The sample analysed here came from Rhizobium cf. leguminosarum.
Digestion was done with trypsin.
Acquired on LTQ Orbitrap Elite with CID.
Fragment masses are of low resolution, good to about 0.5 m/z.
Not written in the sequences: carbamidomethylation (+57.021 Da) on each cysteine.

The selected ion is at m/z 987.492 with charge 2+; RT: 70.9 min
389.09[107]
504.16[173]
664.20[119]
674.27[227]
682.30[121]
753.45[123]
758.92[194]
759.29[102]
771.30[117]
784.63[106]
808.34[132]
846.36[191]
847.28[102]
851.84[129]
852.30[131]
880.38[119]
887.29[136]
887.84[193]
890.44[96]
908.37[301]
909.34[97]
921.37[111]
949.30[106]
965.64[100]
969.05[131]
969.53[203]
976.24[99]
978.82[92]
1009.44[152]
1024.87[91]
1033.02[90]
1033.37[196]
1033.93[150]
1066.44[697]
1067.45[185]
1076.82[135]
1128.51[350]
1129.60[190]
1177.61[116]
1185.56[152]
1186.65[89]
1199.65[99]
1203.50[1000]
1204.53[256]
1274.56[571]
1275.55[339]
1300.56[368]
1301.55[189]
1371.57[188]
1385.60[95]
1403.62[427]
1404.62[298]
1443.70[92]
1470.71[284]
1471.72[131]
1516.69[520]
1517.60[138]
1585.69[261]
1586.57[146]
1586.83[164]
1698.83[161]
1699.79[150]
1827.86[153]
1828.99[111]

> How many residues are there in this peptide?
19 residues in total.

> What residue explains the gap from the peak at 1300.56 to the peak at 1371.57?
Taking the difference yields 71.01, in agreement with alanine (A), residue mass 71.04.

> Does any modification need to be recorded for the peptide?
No modification to report.

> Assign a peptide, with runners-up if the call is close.
SLASVIEAHGYGDAVDLEK, 0.99

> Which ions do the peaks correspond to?
m/z 389.09: y_3
m/z 504.16: y_4
m/z 674.27: y_6
m/z 846.36: y_8
m/z 1009.44: y_9
m/z 1066.44: y_10
m/z 1203.50: y_11
m/z 1274.56: y_12
m/z 1403.62: y_13
m/z 1516.69: y_14
m/z 758.92: y_14^2
m/z 808.34: y_15^2
m/z 851.84: y_16^2
m/z 887.29: y_17^2
m/z 908.37: b_9
m/z 1128.51: b_11
m/z 1185.56: b_12
m/z 1300.56: b_13
m/z 1371.57: b_14
m/z 1470.71: b_15
m/z 1585.69: b_16
m/z 1698.83: b_17
m/z 1827.86: b_18
m/z 1385.60: y_13-H2O
m/z 682.30: b_7-H2O
m/z 753.45: b_8-H2O
m/z 890.44: b_9-H2O
m/z 771.30: b_8 or y_7-H2O
m/z 847.28: y_8 M+1
m/z 909.34: b_9 M+1
m/z 1067.45: y_10 M+1
m/z 1129.60: b_11 M+1
m/z 1186.65: b_12 M+1
m/z 1204.53: y_11 M+1
m/z 1275.55: y_12 M+1
m/z 1301.55: b_13 M+1
m/z 1404.62: y_13 M+1
m/z 1471.72: b_15 M+1
m/z 1517.60: y_14 M+1
m/z 1586.57: b_16 M+1
m/z 1699.79: b_17 M+1
m/z 1828.99: b_18 M+1

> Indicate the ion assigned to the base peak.
The signal at m/z 1203.50 corresponds to y_11, namely the last 11 residues (HGYGDAVDLEK), charge 1+.

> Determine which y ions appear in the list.
y3, y4, y6, y8, y9, y10, y11, y12, y13, y14, y15, y16 and y17.

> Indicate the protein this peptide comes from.
GguC protein (EHI47_32640, A0A444HL90, Rhizobium leguminosarum), residues 49 to 67 (not unique: other genes encoding it, 9).